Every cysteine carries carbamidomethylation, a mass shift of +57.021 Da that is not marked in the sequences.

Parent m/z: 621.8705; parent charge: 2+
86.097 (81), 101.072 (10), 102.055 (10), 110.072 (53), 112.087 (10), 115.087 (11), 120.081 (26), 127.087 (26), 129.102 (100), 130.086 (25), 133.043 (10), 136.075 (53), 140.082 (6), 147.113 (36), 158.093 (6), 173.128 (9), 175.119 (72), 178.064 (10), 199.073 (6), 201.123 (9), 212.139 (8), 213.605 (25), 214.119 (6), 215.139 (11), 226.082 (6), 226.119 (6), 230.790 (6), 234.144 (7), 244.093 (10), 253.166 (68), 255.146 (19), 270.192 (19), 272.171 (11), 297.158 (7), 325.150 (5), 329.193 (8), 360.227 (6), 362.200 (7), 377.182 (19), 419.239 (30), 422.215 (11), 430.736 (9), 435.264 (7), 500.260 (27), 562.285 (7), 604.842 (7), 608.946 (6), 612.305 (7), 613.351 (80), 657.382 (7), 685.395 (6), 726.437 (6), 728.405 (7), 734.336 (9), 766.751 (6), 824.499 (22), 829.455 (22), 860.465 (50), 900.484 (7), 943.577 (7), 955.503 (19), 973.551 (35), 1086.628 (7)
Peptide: IRIPSKEFPR
Probability: 0.98
Also possible: -
Mods: none; Chemical formula: C57H95N17O14; Calculated mass: 1241.7244 Da; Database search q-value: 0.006; From protein: K Homology domain-containing protein (DPMN_083149, A0A9D4BAU4); Species: Dreissena polymorpha; Neutral mass: 1241.726 Da; Residues the ladder does not order: I1-R2, P4-E7
Peak assignments:
86.097 81 L/I immonium
101.072 10 ?
102.055 10 E immonium
110.072 53 ?
112.087 10 R-17 immonium
115.087 11 ?
120.081 26 F immonium
127.087 26 ?
129.102 100 ?
130.086 25 ?
133.043 10 ?
136.075 53 ?
140.082 6 ?
147.113 36 ?
158.093 6 y1-17
173.128 9 ?
175.119 72 y1
178.064 10 ?
199.073 6 ?
201.123 9 ?
212.139 8 ?
213.605 25 ?
214.119 6 ?
215.139 11 ?
226.082 6 ?
226.119 6 ?
230.790 6 ?
234.144 7 ?
244.093 10 ?
253.166 68 b2-17
255.146 19 y2-17
270.192 19 b2
272.171 11 y2
297.158 7 ?
325.150 5 ?
329.193 8 ?
360.227 6 ?
362.200 7 ?
377.182 19 ?
419.239 30 y3
422.215 11 y7-17(2+)
430.736 9 y7(2+)
435.264 7 ?
500.260 27 ?
562.285 7 ?
604.842 7 ?
608.946 6 ?
612.305 7 ?
613.351 80 precursor-17(2+)
657.382 7 ?
685.395 6 ?
726.437 6 ?
728.405 7 ?
734.336 9 ?
766.751 6 ?
824.499 22 b7
829.455 22 ?
860.465 50 y7
900.484 7 ?
943.577 7 ?
955.503 19 ?
973.551 35 y8
1086.628 7 ?

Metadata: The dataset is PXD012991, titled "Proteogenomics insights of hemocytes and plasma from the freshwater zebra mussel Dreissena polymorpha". The origin of the sample is Dreissena polymorpha. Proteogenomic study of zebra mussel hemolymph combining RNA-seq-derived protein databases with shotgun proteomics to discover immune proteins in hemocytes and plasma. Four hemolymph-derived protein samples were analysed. Digested with trypsin. Instrument used: Q Exactive.